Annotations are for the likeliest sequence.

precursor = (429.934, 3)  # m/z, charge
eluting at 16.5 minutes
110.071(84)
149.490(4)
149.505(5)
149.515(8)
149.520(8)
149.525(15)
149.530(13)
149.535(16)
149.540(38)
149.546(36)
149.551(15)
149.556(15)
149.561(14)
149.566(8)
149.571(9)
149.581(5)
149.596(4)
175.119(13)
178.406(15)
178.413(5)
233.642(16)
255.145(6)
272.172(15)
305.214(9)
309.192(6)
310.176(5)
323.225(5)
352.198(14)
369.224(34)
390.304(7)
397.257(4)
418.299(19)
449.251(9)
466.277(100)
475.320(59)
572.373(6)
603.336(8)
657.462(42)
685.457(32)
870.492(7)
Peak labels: 175.119 (y1 +R), 272.172 (y2 +P), 369.224 (y3 +P), 466.277 (y4 +P), 233.642 (y4^2), 603.336 (y5 +H), 870.492 (y8 +GPI), 418.299 (b1 +(+304.21)-L), 475.320 (b2 +G), 572.373 (b3 +P), 685.457 (b4 +I), 255.145 (y2-NH3), 352.198 (y3-NH3), 449.251 (y4-NH3), 390.304 (a1), 657.462 (a4), 110.071 (imm H), 305.214 (whole tag)
Putative peptide: (+304.21)-LGPIHPPPR
Chance of being right: 99%
Lower-ranked matches: none found
Elemental formula: C54[13C]7H99N15[15N]2O13
Explained intensity: 65%
Cleavages seen: 8 of 8
Organism: Homo sapiens
Precursor neutral mass: 1286.780 Da
Specificity: one end was not made by the enzyme

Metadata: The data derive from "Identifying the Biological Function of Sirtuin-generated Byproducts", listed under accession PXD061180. The biological material was derived from Homo sapiens. Recorded for this sample: strain: HCT116; material: cell lysate; extract: soluble fraction after 48-58 °C heat gradient; multiplexed treatments: water control, O-acetyl-ADP-ribose, ADP-ribose, nicotinamide, NAD, AMP (1 mM each). The protease here was trypsin. Recorded with HCD fragmentation (instrument: Orbitrap Fusion Lumos).